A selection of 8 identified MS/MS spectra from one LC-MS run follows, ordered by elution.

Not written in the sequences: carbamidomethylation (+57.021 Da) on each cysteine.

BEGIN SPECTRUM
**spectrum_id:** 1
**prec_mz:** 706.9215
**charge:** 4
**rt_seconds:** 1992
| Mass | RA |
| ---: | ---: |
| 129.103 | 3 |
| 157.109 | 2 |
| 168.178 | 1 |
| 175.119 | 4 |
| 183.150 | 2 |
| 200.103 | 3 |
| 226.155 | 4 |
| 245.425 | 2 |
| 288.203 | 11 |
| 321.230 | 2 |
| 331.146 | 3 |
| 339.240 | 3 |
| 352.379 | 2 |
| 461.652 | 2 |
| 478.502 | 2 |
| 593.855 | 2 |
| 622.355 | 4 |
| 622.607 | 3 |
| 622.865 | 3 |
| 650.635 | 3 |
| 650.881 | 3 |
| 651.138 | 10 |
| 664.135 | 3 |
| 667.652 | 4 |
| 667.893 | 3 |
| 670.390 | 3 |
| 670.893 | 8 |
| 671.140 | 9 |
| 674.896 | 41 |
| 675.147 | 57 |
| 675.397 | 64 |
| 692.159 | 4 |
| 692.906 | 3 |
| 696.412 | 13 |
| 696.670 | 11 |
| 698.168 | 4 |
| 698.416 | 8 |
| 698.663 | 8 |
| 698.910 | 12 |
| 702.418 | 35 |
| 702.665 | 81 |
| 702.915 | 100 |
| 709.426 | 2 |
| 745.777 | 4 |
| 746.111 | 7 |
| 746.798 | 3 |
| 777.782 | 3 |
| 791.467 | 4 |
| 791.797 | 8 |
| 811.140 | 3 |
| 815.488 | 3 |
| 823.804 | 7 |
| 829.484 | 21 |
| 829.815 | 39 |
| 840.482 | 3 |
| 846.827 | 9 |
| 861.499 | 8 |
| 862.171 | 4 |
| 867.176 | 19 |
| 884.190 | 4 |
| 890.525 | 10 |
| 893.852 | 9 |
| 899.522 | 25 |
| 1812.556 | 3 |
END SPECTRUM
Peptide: KPIGGHILAHASTTRISLRKGRGELR - 90%
Species: Homo sapiens
Interpreted peaks:
* 175.119 = y_1
* 288.203 = y_2
* 815.488 = y_7
* 670.390 = y_18 3+
* 745.777 = y_20 3+
* 791.467 = y_21 3+
* 829.484 = y_23 3+
* 867.176 = y_24 3+
* 650.635 = y_24 4+
* 899.522 = y_25 3+
* 674.896 = y_25 4+
* 226.155 = b_2
* 339.240 = b_3
* 884.190 = b_25 3+
* 157.109 = y_1-H2O
* 321.230 = b_3-H2O
* 702.418 = p-H2O 4+
* 702.665 = p-NH3 4+
* 650.881 = y_24 4+ iso1
* 651.138 = y_24 4+ iso2
* 675.147 = y_25 4+ iso1
* 675.397 = y_25 4+ iso2
* 702.915 = p-NH3 4+ iso1
* 746.111 = y_20 3+ iso1
* 791.797 = y_21 3+ iso1
* 829.815 = y_23 3+ iso1

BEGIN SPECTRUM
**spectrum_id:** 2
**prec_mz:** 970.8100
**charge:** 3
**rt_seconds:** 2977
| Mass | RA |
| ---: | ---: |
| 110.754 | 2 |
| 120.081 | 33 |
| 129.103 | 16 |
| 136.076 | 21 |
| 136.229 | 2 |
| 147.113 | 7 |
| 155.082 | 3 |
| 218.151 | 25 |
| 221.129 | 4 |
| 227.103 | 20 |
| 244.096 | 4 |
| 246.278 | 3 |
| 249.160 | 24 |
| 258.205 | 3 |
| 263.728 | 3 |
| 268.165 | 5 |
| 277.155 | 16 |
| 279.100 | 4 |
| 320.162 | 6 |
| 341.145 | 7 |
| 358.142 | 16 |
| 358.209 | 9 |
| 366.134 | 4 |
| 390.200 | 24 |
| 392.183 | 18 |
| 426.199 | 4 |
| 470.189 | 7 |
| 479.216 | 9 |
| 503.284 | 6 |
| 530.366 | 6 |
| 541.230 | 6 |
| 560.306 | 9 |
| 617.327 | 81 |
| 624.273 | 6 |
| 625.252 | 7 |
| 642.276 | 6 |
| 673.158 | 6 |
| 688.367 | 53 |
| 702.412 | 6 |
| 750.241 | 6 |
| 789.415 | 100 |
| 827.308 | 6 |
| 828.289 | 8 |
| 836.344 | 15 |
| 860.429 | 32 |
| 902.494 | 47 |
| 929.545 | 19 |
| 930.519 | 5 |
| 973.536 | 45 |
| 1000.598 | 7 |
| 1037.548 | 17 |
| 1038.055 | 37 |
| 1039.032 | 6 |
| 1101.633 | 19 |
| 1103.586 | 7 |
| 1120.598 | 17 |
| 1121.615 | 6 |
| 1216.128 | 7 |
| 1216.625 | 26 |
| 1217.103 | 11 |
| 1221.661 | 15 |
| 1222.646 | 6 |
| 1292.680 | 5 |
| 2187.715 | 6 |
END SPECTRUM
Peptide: IAKIYDSPEMPEN[Deamidated]EATFAITAGGIGDAK - 85%
Species: Homo sapiens
Interpreted peaks:
* 147.113 = y_1
* 218.151 = y_2
* 390.200 = y_4
* 503.284 = y_5
* 560.306 = y_6
* 617.327 = y_7
* 688.367 = y_8
* 789.415 = y_9
* 902.494 = y_10
* 973.536 = y_11
* 1120.598 = y_12
* 1221.661 = y_13
* 1292.680 = y_14
* 129.103 = y_1-H2O
* 1103.586 = y_12-NH3
* 227.103 = int(PE)
* 244.096 = int(GDA)
* 249.160 = int(IY-CO)
* 277.155 = int(IY)
* 279.100 = int(YD)
* 320.162 = int(ATF)
* 358.142 = int(PEM)
* 392.183 = int(IYD)
* 479.216 = int(IYDS)
* 120.081 = imm F
* 136.076 = imm Y

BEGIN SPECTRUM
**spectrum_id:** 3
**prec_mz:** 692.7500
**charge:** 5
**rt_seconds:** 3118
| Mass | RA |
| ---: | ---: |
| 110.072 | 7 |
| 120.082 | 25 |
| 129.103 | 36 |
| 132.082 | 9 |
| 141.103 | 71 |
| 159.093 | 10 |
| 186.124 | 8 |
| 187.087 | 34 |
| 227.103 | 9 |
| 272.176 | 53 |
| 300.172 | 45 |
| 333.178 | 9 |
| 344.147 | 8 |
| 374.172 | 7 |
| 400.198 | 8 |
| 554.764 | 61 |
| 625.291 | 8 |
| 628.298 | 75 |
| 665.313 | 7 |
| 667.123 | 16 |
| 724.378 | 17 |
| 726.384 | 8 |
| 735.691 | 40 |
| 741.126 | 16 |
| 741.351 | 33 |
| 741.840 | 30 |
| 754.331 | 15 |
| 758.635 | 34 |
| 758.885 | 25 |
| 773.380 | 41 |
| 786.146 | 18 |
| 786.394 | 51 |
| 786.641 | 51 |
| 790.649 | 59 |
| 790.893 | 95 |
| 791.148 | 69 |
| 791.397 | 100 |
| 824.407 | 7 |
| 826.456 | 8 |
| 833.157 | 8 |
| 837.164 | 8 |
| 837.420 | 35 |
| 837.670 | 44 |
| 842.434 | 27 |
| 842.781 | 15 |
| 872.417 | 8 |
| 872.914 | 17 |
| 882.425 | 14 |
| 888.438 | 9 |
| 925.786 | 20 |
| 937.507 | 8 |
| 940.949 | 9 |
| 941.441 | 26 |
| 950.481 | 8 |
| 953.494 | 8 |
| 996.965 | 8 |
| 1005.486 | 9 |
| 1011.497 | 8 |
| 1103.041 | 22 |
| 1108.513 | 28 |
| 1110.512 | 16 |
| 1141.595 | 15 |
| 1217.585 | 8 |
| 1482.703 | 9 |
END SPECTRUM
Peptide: LWEAGKLDLDIPVQHYVPEFPEKEYEGEK at M+1 - 85%
Species: Homo sapiens
Interpreted peaks:
* 333.178 = y_3
* 625.291 = y_5
* 754.331 = y_6
* 882.425 = y_7
* 1108.513 = y_9
* 554.764 = y_9 2+
* 628.298 = y_10 2+
* 741.351 = y_12 2+
* 790.893 = y_13 2+
* 872.417 = y_14 2+
* 940.949 = y_15 2+
* 1103.041 = y_18 2+
* 735.691 = y_18 3+
* 773.380 = y_19 3+
* 300.172 = b_2
* 1141.595 = b_10
* 129.103 = y_1-H2O
* 272.176 = a_2
* 344.147 = int(DLD)
* 374.172 = int(PEF)
* 400.198 = int(HYV)
* 724.378 = int(PVQHYV)
* 110.072 = imm H
* 120.082 = imm F
* 159.093 = imm W
* 791.397 = y_13 2+ iso1
* 872.914 = y_14 2+ iso1

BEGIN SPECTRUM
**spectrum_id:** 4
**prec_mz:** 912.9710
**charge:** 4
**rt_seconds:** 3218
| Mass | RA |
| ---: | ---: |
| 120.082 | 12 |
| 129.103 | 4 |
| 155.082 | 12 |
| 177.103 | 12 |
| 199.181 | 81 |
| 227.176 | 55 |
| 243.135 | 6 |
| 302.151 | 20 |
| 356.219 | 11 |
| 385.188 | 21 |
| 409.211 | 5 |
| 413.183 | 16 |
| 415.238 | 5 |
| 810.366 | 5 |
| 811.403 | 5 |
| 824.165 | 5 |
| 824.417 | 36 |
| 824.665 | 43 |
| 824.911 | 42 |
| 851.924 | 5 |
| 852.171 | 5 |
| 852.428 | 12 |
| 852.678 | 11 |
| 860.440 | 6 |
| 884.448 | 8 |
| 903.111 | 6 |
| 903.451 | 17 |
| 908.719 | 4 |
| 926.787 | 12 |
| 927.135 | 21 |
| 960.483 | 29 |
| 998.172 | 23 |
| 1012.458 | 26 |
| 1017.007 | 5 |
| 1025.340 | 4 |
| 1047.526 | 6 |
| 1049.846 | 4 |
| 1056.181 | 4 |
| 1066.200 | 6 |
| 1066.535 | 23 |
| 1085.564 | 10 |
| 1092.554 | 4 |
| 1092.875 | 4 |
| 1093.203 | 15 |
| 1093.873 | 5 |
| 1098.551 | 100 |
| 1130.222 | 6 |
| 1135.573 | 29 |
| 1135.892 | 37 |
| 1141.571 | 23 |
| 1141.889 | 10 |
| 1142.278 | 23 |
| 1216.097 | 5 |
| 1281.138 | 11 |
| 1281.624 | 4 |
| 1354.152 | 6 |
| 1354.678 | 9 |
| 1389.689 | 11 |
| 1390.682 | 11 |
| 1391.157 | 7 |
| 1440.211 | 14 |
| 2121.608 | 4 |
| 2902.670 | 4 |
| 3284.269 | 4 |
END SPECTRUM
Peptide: LIEPGFLTAFEYSEKRKMVFHITTGSQEFDK - 90%
Species: Homo sapiens
Interpreted peaks:
* 409.211 = y_3
* 810.366 = y_7
* 1012.458 = y_9
* 884.448 = y_15 2+
* 1216.097 = y_20 2+
* 1354.152 = y_22 2+
* 903.111 = y_22 3+
* 1389.689 = y_23 2+
* 926.787 = y_23 3+
* 1440.211 = y_24 2+
* 960.483 = y_24 3+
* 998.172 = y_25 3+
* 1066.200 = y_27 3+
* 1098.551 = y_28 3+
* 824.165 = y_28 4+
* 1141.571 = y_29 3+
* 227.176 = b_2
* 356.219 = b_3
* 129.103 = y_1-H2O
* 811.403 = y_14-H2O 2+
* 199.181 = a_2
* 908.719 = p-NH3 4+
* 155.082 = int(PG)
* 243.135 = int(IE)
* 302.151 = int(PGF)
* 415.238 = int(PGFL)
* 120.082 = imm F
* 903.451 = y_22 3+ iso1
* 1066.535 = y_27 3+ iso1

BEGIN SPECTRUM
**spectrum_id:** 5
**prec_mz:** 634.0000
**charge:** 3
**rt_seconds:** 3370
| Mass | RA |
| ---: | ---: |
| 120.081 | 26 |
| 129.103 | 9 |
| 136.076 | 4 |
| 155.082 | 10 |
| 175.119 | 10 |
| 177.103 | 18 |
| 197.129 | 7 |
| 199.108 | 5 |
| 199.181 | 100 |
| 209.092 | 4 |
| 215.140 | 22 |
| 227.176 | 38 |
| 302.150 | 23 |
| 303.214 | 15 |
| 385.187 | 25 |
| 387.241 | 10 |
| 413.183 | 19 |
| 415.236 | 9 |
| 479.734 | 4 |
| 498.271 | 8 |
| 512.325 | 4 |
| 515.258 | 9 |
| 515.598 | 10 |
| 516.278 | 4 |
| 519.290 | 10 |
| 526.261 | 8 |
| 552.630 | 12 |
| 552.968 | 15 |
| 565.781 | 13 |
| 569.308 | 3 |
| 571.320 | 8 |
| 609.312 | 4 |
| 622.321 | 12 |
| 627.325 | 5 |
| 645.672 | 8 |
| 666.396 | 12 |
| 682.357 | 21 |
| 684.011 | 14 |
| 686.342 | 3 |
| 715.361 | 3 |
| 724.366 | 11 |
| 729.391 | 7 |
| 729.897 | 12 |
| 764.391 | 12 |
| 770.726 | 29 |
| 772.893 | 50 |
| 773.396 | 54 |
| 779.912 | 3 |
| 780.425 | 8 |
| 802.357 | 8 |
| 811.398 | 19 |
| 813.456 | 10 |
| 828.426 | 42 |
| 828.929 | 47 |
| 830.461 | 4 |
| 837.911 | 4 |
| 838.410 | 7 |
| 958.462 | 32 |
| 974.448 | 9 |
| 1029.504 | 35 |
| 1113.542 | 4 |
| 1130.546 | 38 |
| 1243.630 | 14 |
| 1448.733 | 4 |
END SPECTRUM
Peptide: LIEPGFLTAFEYSEKR - 99%
Species: Homo sapiens
Interpreted peaks:
* 175.119 = y_1
* 303.214 = y_2
* 519.290 = y_4
* 682.357 = y_5
* 811.398 = y_6
* 958.462 = y_7
* 479.734 = y_7 2+
* 1029.504 = y_8
* 515.258 = y_8 2+
* 1130.546 = y_9
* 565.781 = y_9 2+
* 1243.630 = y_10
* 622.321 = y_10 2+
* 724.366 = y_12 2+
* 772.893 = y_13 2+
* 515.598 = y_13 3+
* 227.176 = b_2
* 415.236 = y_3-NH3
* 715.361 = y_12-H2O 2+
* 199.181 = a_2
* 155.082 = int(PG)
* 197.129 = int(LT-H2O)
* 215.140 = int(LT)
* 302.150 = int(PGF)
* 120.081 = imm F
* 136.076 = imm Y
* 773.396 = y_13 2+ iso1

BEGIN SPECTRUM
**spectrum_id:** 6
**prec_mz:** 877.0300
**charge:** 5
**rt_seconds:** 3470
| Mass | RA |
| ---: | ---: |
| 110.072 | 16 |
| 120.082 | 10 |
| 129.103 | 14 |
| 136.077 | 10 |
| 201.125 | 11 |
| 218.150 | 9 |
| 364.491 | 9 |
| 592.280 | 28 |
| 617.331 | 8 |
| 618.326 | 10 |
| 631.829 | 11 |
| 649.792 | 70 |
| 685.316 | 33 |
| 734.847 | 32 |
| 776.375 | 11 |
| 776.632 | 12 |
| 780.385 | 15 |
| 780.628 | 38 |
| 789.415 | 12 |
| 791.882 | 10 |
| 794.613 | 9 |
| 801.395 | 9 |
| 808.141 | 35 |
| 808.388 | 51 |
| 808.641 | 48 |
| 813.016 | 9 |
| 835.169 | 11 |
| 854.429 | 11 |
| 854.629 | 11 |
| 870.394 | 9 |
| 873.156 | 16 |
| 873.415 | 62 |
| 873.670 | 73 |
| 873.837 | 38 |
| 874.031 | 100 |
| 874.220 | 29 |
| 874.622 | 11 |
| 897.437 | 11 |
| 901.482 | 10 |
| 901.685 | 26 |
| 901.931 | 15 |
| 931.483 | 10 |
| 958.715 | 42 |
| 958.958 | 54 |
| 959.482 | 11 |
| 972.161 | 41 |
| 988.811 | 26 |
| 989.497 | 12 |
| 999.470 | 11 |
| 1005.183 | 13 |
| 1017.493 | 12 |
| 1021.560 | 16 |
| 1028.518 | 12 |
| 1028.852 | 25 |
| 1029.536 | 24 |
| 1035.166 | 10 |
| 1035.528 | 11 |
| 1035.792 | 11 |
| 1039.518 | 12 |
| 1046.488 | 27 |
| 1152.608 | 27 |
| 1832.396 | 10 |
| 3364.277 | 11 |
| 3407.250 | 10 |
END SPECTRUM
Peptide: DIADRFNVDHDAVLDNVLYARAYTSEHQMELLDYVAAK - 90%
Species: Homo sapiens
Interpreted peaks:
* 218.150 = y_2
* 1021.560 = y_9
* 1152.608 = y_10
* 1028.518 = y_27 3+
* 1832.396 = y_32 2+
* 1046.488 = b_9
* 592.280 = b_10 2+
* 649.792 = b_11 2+
* 685.316 = b_12 2+
* 734.847 = b_13 2+
* 988.811 = b_26 3+
* 129.103 = y_1-H2O
* 631.829 = y_11-H2O 2+
* 808.388 = y_14-H2O 2+
* 201.125 = a_2
* 873.415 = p-H2O 5+
* 110.072 = imm H
* 120.082 = imm F
* 136.077 = imm Y
* 1028.852 = y_27 3+ iso1

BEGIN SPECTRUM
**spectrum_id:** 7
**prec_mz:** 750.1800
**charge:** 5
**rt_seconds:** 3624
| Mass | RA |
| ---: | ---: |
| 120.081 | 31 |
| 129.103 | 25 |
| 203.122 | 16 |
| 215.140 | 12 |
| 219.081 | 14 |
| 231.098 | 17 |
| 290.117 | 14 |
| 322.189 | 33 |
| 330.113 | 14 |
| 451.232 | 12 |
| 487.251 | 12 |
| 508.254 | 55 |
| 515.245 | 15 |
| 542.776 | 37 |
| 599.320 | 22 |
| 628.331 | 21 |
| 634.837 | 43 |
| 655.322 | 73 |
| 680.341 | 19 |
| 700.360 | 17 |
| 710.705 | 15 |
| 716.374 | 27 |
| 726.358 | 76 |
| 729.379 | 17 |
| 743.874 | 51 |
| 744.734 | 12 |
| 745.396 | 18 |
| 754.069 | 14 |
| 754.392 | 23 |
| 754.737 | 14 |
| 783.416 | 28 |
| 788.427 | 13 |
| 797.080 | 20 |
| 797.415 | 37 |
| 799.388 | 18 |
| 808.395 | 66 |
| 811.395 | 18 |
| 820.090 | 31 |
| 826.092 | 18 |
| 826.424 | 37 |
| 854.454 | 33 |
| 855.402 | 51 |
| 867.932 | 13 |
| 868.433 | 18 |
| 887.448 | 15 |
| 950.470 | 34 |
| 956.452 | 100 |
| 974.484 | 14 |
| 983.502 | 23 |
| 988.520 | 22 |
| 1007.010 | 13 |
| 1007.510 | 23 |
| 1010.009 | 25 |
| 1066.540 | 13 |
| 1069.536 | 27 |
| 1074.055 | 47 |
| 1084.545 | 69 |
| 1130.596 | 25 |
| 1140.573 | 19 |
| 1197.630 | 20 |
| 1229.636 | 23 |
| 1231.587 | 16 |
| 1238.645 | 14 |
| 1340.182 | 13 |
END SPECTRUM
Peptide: KMVFHITTGSQEFDKLLGGGIESMAITEAFGEFR - 90%
Species: Homo sapiens
Interpreted peaks:
* 322.189 = y_2
* 451.232 = y_3
* 508.254 = y_4
* 655.322 = y_5
* 726.358 = y_6
* 855.402 = y_7
* 956.452 = y_8
* 1069.536 = y_9
* 1140.573 = y_10
* 680.341 = b_12 2+
* 811.395 = b_14 2+
* 988.520 = b_17 2+
* 1074.055 = b_20 2+
* 716.374 = b_20 3+
* 1130.596 = b_21 2+
* 754.069 = b_21 3+
* 797.080 = b_22 3+
* 1238.645 = b_23 2+
* 826.092 = b_23 3+
* 1229.636 = b_23-H2O 2+
* 215.140 = int(IT)
* 219.081 = int(SM)
* 231.098 = int(TE)
* 290.117 = int(SMA)
* 515.245 = int(MVFH)
* 120.081 = imm F
* 797.415 = b_22 3+ iso1
* 826.424 = b_23 3+ iso1

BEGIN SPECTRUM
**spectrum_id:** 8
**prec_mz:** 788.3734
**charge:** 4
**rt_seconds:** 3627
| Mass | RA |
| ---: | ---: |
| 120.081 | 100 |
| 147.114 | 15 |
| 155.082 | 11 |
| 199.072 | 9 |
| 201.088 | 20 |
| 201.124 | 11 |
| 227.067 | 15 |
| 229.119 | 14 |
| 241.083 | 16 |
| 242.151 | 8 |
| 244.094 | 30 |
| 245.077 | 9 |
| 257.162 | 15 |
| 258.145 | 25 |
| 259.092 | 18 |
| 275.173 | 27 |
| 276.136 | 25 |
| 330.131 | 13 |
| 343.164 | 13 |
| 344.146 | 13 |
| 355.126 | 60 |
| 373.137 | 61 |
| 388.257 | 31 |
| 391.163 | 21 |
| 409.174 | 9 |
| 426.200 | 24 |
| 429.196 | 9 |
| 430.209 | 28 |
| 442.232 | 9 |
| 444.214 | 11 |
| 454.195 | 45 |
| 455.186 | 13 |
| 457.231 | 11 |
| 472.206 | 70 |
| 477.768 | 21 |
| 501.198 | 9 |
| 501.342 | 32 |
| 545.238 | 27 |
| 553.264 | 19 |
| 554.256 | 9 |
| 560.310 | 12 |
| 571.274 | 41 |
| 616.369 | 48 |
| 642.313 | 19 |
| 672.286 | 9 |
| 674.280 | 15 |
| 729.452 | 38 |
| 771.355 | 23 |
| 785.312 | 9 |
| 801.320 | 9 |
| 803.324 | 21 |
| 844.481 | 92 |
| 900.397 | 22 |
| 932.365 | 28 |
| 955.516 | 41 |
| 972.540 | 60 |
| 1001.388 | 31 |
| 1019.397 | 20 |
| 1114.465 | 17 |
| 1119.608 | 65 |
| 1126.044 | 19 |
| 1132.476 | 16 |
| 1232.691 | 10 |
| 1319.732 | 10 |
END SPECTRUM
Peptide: EDQVVAEEPGFQDEEESLFQDIDLLQK - 99%
Species: Homo sapiens
Interpreted peaks:
* 147.114 = y_1
* 275.173 = y_2
* 388.257 = y_3
* 501.342 = y_4
* 616.369 = y_5
* 729.452 = y_6
* 844.481 = y_7
* 972.540 = y_8
* 1119.608 = y_9
* 560.310 = y_9 2+
* 1232.691 = y_10
* 1319.732 = y_11
* 1126.044 = y_19 2+
* 245.077 = b_2
* 373.137 = b_3
* 472.206 = b_4
* 571.274 = b_5
* 642.313 = b_6
* 771.355 = b_7
* 900.397 = b_8
* 257.162 = y_2-H2O
* 258.145 = y_2-NH3
* 955.516 = y_8-NH3
* 477.768 = y_8-H2O 2+
* 227.067 = b_2-H2O
* 355.126 = b_3-H2O
* 454.195 = b_4-H2O
* 553.264 = b_5-H2O
* 444.214 = a_4
* 155.082 = int(PG)
* 201.088 = int(AE)
* 201.124 = int(SL)
* 229.119 = int(DI)
* 241.083 = int(EE-H2O)
* 242.151 = int(LQ)
* 244.094 = int(DQ)
* 259.092 = int(EE)
* 276.136 = int(FQ)
* 330.131 = int(AEE)
* 343.164 = int(DQV)
* 344.146 = int(DID)
* 391.163 = int(FQD)
* 429.196 = int(VAEE)
* 430.209 = int(PGFQ)
* 442.232 = int(DQVV)
* 457.231 = int(DIDL)
* 545.238 = int(PGFQD)
* 674.280 = int(PGFQDE)
* 120.081 = imm F

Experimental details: The sample is from Homo sapiens. Protein cleavage by trypsin. Which fragmentation method? HCD.